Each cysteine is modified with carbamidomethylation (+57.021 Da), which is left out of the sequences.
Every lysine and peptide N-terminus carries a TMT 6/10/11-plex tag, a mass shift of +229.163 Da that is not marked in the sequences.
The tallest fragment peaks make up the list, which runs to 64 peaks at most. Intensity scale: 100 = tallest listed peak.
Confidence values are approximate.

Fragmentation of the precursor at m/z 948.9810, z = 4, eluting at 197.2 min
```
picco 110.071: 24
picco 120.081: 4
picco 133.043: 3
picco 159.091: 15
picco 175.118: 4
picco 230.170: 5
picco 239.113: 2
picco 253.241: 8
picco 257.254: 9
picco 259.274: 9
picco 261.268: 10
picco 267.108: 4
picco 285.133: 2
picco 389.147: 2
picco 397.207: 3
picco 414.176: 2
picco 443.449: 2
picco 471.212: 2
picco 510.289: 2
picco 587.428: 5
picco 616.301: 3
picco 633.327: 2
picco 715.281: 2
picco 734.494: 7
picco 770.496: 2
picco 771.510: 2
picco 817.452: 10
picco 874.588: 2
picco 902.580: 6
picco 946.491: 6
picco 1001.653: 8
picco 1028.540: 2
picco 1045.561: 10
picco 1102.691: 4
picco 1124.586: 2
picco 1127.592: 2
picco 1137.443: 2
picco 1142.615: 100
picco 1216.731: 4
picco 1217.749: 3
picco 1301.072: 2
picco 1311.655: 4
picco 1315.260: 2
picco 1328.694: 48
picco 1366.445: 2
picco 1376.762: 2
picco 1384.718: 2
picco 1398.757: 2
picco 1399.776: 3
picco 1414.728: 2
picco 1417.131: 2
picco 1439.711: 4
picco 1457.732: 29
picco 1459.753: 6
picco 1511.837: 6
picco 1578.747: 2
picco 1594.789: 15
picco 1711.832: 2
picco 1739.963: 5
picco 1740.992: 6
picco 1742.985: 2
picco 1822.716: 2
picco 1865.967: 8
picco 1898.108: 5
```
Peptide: KFPAVTNCTCIDWFHEWPVEALNSVSAR (prob. 99%)
Monoisotopic mass: 3791.8958 Da; Bond coverage: 17 of 27; Order not shown by the fragments: P3-A4, T9-D12, W13-F14, A21-L22, N23-A27
Peak labels:
y11 1142.615
y12 1328.694
y13 1457.732
immonium H 110.071
immonium W 159.091
y14 1594.789
y10 1045.561
y8 817.452
b12 1865.967
b5 1001.653
b2 734.494
y9 946.491
b4 902.580
whole tag 230.170
b1 587.428
immonium F 120.081
internal-HE 267.108
b7 1216.731
b6 1102.691
y1 175.118
y13-H2O 1439.711
y12-NH3 1311.655
internal-PVEA 397.207
y6-NH3 616.301
immonium C(cam) 133.043
a4 874.588
internal-FH 285.133
b8 1376.762
internal-HE-CO 239.113
y10-NH3 1028.540
internal-CID 389.147
y6 633.327
internal-PVEAL 510.289
internal-FHE 414.176
internal-WFH 471.212

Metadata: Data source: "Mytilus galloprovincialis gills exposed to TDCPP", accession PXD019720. Sampled organism(s): Mytilus galloprovincialis. Experimental condition: run type: fraction series; material: gills; mixed conditions: control, solvent control (acetone) and TDCPP 10 µg/L at 7 and 28 days; extract: high pH reversed-phase peptide fraction; fraction: fraction 8. Digestion of the proteins employed trypsin. Spectra were acquired on LTQ Orbitrap Elite.